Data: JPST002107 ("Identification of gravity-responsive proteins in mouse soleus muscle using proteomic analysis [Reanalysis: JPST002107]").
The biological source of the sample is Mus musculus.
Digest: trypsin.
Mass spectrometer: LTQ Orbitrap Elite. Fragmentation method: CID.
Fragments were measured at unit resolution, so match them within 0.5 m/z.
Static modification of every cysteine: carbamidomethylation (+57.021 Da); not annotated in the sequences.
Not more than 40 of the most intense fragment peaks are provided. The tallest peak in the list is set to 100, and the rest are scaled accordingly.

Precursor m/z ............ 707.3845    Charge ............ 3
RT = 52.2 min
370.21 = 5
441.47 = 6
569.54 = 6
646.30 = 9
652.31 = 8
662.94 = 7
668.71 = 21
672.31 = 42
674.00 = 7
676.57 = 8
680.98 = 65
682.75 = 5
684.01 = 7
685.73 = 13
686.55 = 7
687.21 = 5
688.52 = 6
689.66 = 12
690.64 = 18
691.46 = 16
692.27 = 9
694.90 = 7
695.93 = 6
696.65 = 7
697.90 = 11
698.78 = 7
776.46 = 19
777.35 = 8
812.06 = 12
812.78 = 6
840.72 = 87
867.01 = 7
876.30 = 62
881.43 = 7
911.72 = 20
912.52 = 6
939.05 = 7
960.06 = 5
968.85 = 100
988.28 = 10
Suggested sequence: AINAAGASEPKYYSQPILVK, almost certain, 99%
Modified residues: none; Chemical formula: C97H154N24O29; Monoisotopic mass: 2119.1314 Da; Mass error: +0.1 ppm; Share of listed intensity explained: 51%; Bonds covered: 6 of 19; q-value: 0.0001; Source protein: Myosin-binding protein C, slow-type (Mybpc1, A0A571BEN1); Protein positions: 781-800; Species: Mus musculus; Stretches of unproven order: A1-I2, A7-I17, L18-K20
Ion assignments: 370.21 b4 | 646.30 y18^3 | 668.71 y11^2 or b13^2 | 776.46 y13^2 or b15^2 | 812.06 y14^2 | 840.72 y15^2 | 876.30 y16^2 | 881.43 b17^2 | 911.72 y17^2 | 968.85 y18^2